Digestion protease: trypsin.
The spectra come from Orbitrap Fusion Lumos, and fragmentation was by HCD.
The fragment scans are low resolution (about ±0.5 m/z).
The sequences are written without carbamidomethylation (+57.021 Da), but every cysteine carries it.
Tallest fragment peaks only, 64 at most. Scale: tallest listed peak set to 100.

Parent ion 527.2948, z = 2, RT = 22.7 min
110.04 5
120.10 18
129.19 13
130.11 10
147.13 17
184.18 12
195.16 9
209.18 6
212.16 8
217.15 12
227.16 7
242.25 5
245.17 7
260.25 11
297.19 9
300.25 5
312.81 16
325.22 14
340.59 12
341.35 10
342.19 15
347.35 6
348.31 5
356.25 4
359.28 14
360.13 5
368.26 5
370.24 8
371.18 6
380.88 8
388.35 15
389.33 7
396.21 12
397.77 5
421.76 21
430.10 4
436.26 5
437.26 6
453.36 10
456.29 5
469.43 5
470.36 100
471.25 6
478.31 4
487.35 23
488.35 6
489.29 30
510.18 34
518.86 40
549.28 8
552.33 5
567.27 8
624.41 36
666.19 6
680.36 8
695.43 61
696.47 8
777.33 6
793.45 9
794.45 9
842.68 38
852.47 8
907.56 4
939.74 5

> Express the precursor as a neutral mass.
1052.575 Da, from (m/z − 1.00728) × 2.

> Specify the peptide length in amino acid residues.
A total of 9 residues.

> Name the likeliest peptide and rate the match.
NPFAHVQLK 0.99

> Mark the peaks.
Imm-H = 110.04, Imm-F = 120.10, y1-H2O = 129.19, y1 = 147.13, a2 = 184.18, b2-NH3 = 195.16, b2 = 212.16, y2-H2O = 242.25, y2 = 260.25, y5 2+ = 312.81, b3-NH3 = 342.19, b3 = 359.28, b3 M+1 = 360.13, y3-H2O = 370.24, y3 = 388.35, y7 2+ = 421.76, b4 = 430.10, y8 2+ = 470.36, y4 = 487.35, y4 M+1 = 488.35, b5-H2O = 549.28, b5 = 567.27, y5 = 624.41, y6 = 695.43, y6 M+1 = 696.47, b7-NH3 = 777.33, b7 = 794.45, y7 = 842.68, b8 = 907.56

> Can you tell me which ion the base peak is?
The ion y8 2+ accounts for m/z 470.36: the last 8 residues (PFAHVQLK), charge 2+.

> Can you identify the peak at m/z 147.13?
At m/z 147.13: y1, corresponding to the last residue (K), charge 1+.

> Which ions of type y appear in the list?
y1, y2, y3, y4, y5, y6, y7 and y8.

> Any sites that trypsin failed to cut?
No.